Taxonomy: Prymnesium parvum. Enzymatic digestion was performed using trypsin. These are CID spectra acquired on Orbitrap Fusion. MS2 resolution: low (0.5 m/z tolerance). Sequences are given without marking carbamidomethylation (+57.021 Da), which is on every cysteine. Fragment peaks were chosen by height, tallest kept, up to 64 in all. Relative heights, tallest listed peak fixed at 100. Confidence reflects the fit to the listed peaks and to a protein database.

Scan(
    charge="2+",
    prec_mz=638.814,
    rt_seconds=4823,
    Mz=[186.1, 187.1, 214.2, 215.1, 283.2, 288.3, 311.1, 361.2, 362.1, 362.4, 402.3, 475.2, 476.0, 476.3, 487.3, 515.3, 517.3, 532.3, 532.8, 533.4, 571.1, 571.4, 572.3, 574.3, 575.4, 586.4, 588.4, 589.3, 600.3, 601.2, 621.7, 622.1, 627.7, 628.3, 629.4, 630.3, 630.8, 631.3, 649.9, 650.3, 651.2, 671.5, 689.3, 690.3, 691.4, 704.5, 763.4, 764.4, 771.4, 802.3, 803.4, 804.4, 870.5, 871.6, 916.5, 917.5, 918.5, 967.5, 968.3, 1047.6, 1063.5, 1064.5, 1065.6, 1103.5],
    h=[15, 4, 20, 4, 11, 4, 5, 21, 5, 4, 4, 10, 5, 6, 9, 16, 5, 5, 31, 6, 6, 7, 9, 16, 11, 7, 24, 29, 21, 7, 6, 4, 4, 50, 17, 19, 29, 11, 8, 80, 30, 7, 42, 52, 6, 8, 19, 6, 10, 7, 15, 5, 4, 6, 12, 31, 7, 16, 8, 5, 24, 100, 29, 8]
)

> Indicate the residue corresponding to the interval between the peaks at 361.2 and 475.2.
Subtraction gives 114.0, which matches the residue mass of asparagine (N) (114.0).

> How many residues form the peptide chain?
The peptide has 11 residues.

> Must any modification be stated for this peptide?
The answer is no.

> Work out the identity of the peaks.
{"288.3": "y2", "402.3": "y3", "517.3": "y4", "574.3": "y5", "689.3": "y6", "802.3": "y7", "916.5": "y8", "1063.5": "y9", "532.3": "y9 2+", "214.2": "b2", "361.2": "b3", "475.2": "b4", "588.4": "b5", "671.5": "y6-H2O", "571.4": "b5-NH3", "186.1": "a2", "362.1": "b3 iso1"}

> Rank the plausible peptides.
#1 NVFNIDGDNLR	99%

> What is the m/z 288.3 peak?
The ion at m/z 288.3 is y2, corresponding to the last 2 residues (LR), charge 1+.

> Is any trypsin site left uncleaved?
It has none.

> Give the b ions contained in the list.
b2, b3, b4 and b5.

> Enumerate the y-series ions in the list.
y2, y3, y4, y5, y6, y7, y8 and y9.